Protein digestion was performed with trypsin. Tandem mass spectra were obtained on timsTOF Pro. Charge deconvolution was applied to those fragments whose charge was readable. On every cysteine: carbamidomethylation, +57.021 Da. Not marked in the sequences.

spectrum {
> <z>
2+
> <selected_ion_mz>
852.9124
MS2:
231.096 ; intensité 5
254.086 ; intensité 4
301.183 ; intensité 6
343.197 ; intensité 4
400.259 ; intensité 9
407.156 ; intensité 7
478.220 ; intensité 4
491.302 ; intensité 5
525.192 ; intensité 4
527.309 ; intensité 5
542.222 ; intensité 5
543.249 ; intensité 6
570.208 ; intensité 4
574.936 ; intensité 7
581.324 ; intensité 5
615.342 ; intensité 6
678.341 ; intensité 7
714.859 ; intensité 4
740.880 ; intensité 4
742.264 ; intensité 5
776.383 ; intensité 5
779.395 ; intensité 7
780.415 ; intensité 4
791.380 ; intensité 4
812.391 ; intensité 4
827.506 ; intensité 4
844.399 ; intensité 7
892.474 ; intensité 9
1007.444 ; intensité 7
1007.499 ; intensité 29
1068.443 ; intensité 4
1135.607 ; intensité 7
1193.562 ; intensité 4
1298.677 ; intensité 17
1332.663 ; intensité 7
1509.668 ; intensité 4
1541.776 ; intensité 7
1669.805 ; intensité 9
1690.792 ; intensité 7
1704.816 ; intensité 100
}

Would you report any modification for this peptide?
No reportable modification.

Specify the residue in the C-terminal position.
Lysine [K].

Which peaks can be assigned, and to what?
301.183: y3 | 400.259: y4 | 678.341: y6 | 779.395: y7 | 892.474: y8 | 1007.499: y9 | 1135.607: y10 | 1298.677: y11 | 1541.776: y13 | 407.156: b3 | 570.208: b4 | 542.222: a4 | 844.399: parent-NH3++ | 1704.816: parent

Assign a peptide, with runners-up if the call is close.
1. YNEYKDLTYDVGPK, 99%

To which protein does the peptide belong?
Cysteine-rich secretory protein 1 (Crisp1, Q03401), residues 117 to 130.